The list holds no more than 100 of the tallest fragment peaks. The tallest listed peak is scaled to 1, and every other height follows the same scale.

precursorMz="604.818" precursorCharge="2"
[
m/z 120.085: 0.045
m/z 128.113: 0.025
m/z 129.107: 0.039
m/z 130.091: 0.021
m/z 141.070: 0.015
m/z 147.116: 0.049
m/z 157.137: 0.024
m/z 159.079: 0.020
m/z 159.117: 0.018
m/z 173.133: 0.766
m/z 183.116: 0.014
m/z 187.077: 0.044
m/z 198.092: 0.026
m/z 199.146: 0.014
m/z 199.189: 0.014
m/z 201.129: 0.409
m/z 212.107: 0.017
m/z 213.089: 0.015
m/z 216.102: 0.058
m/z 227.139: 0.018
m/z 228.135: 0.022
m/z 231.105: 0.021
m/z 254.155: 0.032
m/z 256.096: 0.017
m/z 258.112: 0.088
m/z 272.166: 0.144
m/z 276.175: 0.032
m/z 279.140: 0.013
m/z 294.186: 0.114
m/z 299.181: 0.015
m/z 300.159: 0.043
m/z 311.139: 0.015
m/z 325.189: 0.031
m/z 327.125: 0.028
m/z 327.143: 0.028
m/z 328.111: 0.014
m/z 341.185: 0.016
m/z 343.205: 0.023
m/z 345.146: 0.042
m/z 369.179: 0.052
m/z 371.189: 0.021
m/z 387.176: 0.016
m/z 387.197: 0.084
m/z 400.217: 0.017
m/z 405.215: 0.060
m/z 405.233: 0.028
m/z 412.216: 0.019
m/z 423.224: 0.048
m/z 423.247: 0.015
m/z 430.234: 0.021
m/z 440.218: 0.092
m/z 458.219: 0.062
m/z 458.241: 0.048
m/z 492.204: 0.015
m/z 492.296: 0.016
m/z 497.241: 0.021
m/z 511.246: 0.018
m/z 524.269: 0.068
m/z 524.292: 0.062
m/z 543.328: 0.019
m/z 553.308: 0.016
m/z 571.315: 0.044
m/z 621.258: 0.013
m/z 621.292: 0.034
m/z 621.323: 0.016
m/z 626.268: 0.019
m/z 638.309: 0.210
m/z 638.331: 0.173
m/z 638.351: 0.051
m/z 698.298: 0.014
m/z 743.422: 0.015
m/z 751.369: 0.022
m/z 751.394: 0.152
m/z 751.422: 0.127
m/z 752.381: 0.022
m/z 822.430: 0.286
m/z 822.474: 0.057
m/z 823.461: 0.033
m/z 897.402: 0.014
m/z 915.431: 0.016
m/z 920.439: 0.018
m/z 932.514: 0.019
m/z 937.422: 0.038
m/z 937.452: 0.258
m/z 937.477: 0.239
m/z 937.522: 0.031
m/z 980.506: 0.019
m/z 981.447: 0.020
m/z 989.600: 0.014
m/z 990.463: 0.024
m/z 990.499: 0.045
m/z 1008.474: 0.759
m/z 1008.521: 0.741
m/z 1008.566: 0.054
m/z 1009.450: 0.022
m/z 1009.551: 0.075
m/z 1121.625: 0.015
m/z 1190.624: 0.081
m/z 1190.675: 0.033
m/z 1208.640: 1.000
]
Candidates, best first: {"SIAWEKSIM[Oxidation]K": "80%", "SLEGTEAQVFK": "5%"}
Precursor neutral mass: 1207.621 Da
Labelled peaks, taking the likeliest candidate: 129.107 is y1-H2O; 130.091 is y1-NH3; 147.116 is y1; 173.133 is a2; 183.116 is b2-H2O; 201.129 is b2; 254.155 is b3-H2O; 272.166 is b3; 387.176 is int(AWE); 440.218 is b4-H2O; 458.241 is b4; 751.394 is y6; 920.439 is y7-NH3; 937.477 is y7; 990.499 is y8-H2O; 1008.521 is y8; 1121.625 is y9; 1208.640 is parent

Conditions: Organism: Mus musculus. Protease used: trypsin. The data come from TripleTOF 5600.